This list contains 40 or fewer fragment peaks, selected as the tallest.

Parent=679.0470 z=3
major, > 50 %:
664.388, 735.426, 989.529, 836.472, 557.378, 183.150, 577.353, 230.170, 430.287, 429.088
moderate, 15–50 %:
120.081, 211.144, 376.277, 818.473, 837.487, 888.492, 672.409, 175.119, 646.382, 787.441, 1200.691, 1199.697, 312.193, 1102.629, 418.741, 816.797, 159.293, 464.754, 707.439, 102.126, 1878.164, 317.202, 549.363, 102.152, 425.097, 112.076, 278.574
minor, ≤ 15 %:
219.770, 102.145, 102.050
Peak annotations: 175.119 (y1 +R) | 557.378 (y5) | 672.409 (y6 +D) | 989.529 (y9 +TTD) | 317.202 (b1 +(+229.16)-S) | 430.287 (b2 +L) | 577.353 (b3 +F) | 664.388 (b4 +S) | 735.426 (b5 +A) | 836.472 (b6 +T) | 646.382 (b4-H2O) | 549.363 (a3) | 183.150 (internal PL-CO) | 211.144 (internal PL) | 312.193 (internal TPL) | 120.081 (immonium F) | 230.170 (intact tag)
Leading candidate: (+229.16)-SLFSATPLTTDDGVLLR [very strong]
Chemical formula: C88[13C]4H152N21[15N]O29 | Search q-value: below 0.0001 | Organism: Rattus norvegicus | Order not shown by the fragments: P7-L8, T9-D11, G13-L16

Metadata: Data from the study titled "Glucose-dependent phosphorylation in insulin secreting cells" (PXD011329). Sample organism: Rattus norvegicus. Sample conditions: strain: INS-1E; material: cell lysate; medium: Krebs-Ringer bicarbonate HEPES buffer; multiplexed conditions: high glucose 16.7 mM and low glucose 2.5 mM at 5, 30 and 60 min. Cleaved with trypsin. Instrument: LTQ Orbitrap Elite.